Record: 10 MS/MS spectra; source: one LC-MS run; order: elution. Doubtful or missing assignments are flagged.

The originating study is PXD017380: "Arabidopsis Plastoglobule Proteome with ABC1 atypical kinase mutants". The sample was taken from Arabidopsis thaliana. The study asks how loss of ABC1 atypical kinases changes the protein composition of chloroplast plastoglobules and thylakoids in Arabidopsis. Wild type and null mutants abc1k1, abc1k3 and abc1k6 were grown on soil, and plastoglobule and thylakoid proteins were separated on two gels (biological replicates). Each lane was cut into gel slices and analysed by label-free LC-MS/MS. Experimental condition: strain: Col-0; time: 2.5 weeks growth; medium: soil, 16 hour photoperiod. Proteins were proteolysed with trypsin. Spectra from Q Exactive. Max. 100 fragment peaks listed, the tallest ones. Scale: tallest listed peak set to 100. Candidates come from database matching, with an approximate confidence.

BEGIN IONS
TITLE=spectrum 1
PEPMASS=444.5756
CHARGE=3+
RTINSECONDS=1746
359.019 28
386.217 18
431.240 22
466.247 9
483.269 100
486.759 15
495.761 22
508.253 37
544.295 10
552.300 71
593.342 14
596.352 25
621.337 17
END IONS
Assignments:
386.217 → y4
483.269 → y5 +P
596.352 → y6 +I
431.240 → y8(2+) +AH(cam)
495.761 → y9(2+) +E
552.300 → y10(2+) +L
466.247 → y5-NH3
486.759 → y9-H2O(2+)
508.253 → internal-LEAH(cam)
Putative peptide: DLLEAH(cam)IPPGGR
Certainty: 0.70
Could also be: something else, 0.30

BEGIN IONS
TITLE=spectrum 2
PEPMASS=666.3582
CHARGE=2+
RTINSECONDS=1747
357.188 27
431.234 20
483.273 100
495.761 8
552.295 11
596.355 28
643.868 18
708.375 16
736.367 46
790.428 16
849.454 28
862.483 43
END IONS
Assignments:
483.273 → y5
596.355 → y6 +I
790.428 → y7 +H(cam)
431.234 → y8(2+) +A
495.761 → y9(2+) +E
552.295 → y10(2+) +L
736.367 → b6
849.454 → b7 +I
708.375 → a6
Putative peptide: DLLEAH(cam)IPPGGR
Certainty: 0.75
Could also be: something else, 0.25

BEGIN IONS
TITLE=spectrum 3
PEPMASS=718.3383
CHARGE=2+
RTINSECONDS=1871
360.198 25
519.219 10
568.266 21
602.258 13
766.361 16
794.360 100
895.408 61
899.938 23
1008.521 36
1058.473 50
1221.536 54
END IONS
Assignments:
568.266 → y4
794.360 → y6 +PE
895.408 → y7 +T
1058.473 → y8 +Y
1221.536 → y9 +Y
Putative peptide: LTYYTPEYET(fo)K
Certainty: 0.85
Could also be: something else, 0.15

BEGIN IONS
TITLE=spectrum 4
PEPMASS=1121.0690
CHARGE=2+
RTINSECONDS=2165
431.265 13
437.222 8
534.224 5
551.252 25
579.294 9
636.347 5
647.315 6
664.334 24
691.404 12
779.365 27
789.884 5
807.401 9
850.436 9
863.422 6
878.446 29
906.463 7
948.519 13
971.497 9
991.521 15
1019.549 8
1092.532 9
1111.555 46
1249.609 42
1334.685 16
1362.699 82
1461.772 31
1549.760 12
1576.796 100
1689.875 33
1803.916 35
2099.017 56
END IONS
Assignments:
437.222 → y3 +FDR
779.365 → y7
991.521 → y9 +VL
1249.609 → b10
1461.772 → b12 +VL
1803.916 → b16
1549.760 → y13-H2O
1111.555 → precursor-H2O(2+)
Putative peptide: GMEILEFSRWVLSASPFDR picked at isotope +1
Certainty: 0.20
Could also be: GMEILEFSRWLVSASPFDR picked at isotope +1, 0.05; something else, 0.75
Two adjacent residues could be the other way round.

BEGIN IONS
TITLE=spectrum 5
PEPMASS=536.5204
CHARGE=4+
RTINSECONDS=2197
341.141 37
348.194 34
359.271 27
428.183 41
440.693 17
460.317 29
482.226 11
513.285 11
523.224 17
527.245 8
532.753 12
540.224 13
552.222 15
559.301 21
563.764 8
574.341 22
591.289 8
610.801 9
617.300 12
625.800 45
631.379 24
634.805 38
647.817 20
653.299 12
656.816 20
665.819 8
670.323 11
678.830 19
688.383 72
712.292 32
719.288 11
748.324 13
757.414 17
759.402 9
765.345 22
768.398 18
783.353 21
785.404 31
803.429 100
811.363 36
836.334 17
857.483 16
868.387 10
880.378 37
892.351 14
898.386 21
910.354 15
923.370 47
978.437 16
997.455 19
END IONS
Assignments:
359.271 → y3 +IVK
460.317 → y4 +T
631.379 → y6 +GN
803.429 → y8 +DG
348.194 → b3 +FIS
559.301 → b5 +PN
712.292 → b6 +E(al)
811.363 → b7 +V
898.386 → b8 +S
997.455 → b9 +V
880.378 → b8-H2O
Putative peptide: FISPNEVSVETIDGGNTIVK with an aluminium ion in place of three protons (+23.958 Da) (unlocalised)
Certainty: 0.40
Could also be: something else, 0.60

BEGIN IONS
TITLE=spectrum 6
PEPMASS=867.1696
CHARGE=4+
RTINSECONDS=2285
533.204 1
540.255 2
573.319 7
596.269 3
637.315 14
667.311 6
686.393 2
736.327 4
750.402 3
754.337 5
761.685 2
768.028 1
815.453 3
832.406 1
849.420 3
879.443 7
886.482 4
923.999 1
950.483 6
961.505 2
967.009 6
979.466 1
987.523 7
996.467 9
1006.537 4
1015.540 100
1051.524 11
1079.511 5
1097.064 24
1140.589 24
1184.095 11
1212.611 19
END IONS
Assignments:
540.255 → y4
637.315 → y5 +P
750.402 → y6 +I
879.443 → y7 +E
950.483 → y8 +A
1051.524 → y9 +T
596.269 → b5
667.311 → b6 +A
754.337 → b7 +S
996.467 → b9 +LE
979.466 → b17(2+)
573.319 → y5-CH4SO
886.482 → y8-CH4SO
987.523 → y9-CH4SO
736.327 → b7-H2O
849.420 → b8-H2O
1079.511 → b10-H2O
Putative peptide: HSEELASLETWDNGKPYQQSLTAEIPM(ox)FAR picked at isotope +1
Certainty: 0.80
Could also be: HSEELASLETWDNGKPYQQSLTAEIP(ox)MFAR picked at isotope +1, 0.05; something else, 0.15
Same sequence; the site is what is uncertain.

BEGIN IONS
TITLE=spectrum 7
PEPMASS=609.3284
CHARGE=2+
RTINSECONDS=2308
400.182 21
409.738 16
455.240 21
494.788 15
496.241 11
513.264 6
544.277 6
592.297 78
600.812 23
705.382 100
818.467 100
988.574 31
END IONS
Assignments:
592.297 → y6
705.382 → y7 +I
818.467 → y8 +L
409.738 → y8(2+)
400.182 → b4
513.264 → b5 +L
496.241 → b5-NH3
600.812 → precursor-NH3(2+)
Putative peptide: EAAQLISDATAK
Certainty: 0.70
Could also be: something else, 0.30

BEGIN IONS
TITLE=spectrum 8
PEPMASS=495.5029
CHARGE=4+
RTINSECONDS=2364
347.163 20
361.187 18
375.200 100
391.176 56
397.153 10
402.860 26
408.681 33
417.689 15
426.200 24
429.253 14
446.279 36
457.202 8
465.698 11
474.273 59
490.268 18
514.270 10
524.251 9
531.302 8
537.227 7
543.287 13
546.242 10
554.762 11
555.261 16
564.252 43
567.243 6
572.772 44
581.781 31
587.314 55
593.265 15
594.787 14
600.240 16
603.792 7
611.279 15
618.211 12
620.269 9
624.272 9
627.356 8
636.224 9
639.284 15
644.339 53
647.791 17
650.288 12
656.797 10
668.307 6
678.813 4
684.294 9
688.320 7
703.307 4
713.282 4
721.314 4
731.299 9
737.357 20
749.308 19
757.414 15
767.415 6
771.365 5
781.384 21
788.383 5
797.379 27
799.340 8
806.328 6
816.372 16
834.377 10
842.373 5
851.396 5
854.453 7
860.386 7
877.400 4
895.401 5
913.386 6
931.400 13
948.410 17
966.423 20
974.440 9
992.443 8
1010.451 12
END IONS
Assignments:
490.268 → y4
587.314 → y5 +P
644.339 → y6 +G
757.414 → y7 +L
1010.451 → y9 +D(al)N
555.261 → y10(2+) +V
603.792 → y11(2+) +P
668.307 → y12(2+) +E
375.200 → b3 +IFN
474.273 → b4 +V
854.453 → y8-NH3
992.443 → y9-H2O
594.787 → y11-H2O(2+)
688.320 → y13-NH3(2+)
851.396 → y16-NH3(2+)
627.356 → b6-NH3
446.279 → a4
361.187 → internal-FNV
Putative peptide: IFNVLGEPVDNLGPVDTR and an aluminium ion in place of three protons (+23.958 Da), position not fixed by the fragments
Certainty: 0.90

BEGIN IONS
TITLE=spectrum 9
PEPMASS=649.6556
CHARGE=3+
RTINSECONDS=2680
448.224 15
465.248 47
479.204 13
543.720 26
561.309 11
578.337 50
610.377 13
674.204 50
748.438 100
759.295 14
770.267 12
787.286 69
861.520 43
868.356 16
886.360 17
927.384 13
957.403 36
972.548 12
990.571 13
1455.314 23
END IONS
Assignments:
465.248 → y4
578.337 → y5 +L
748.438 → y7 +VA
861.520 → y8 +L
990.571 → y9 +E
674.204 → b6
787.286 → b7 +L
886.360 → b8 +V
957.403 → b9 +A
448.224 → y4-NH3
561.309 → y5-NH3
972.548 → y9-H2O
770.267 → b7-NH3
868.356 → b8-H2O
759.295 → a7
Putative peptide: FDGNSELVAELVALNGFK + an aluminium ion in place of three protons (+23.958 Da) (site open)
Certainty: 0.40
Could also be: something else, 0.60

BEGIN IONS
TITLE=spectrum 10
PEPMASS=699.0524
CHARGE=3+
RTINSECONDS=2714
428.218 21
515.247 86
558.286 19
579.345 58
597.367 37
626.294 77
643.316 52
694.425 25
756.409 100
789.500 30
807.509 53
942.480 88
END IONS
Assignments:
428.218 → y4
515.247 → y5 +S
643.316 → y6 +Q
756.409 → y7 +I
942.480 → y8 +W
597.367 → b5
694.425 → b6 +P
807.509 → b7 +I
626.294 → y6-NH3
579.345 → b5-H2O
789.500 → b7-H2O
Putative peptide: QILIEPIFAQWIQSAH(ox)GK
Certainty: 0.25
Could also be: something else, 0.75